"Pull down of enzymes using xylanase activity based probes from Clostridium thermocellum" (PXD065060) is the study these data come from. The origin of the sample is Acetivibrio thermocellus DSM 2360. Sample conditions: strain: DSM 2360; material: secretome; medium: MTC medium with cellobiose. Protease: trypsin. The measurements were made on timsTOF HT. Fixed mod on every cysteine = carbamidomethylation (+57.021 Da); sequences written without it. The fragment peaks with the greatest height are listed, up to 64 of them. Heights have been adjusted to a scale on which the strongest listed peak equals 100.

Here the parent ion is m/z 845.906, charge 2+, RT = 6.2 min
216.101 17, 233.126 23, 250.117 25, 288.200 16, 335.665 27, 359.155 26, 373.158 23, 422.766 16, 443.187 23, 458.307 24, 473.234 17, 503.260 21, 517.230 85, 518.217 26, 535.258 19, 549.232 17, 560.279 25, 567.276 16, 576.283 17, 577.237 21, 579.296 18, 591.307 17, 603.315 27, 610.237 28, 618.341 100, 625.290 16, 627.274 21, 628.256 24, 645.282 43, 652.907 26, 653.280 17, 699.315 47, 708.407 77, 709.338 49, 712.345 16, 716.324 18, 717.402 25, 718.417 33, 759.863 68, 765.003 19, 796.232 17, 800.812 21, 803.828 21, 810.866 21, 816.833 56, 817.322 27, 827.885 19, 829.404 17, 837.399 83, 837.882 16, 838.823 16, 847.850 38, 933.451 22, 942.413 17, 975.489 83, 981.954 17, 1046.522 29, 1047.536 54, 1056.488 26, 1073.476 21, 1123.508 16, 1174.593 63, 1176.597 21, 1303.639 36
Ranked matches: {"TATNEQAEEVCGIIR": 0.99}
Modifications: only the fixed ones | Calculated mass: 1689.7992 Da | Intensity explained: 43% | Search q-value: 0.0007 | Protein's organism: Acetivibrio thermocellus
Peak annotations: 288.20 is y2, 443.19 is int. NEQA, 458.31 is y4, 517.23 is b5, 579.30 is y10-NH3²⁺, 618.34 is y5, 627.27 is b6-H2O, 628.26 is b6-NH3, 645.28 is b6, 709.34 is y12²⁺, 716.32 is b7, 717.40 is y6, 759.86 is y13²⁺, 837.40 is parent-NH3²⁺, 975.49 is y8, 1046.52 is y9, 1073.48 is b10, 1174.59 is y10, 1303.64 is y11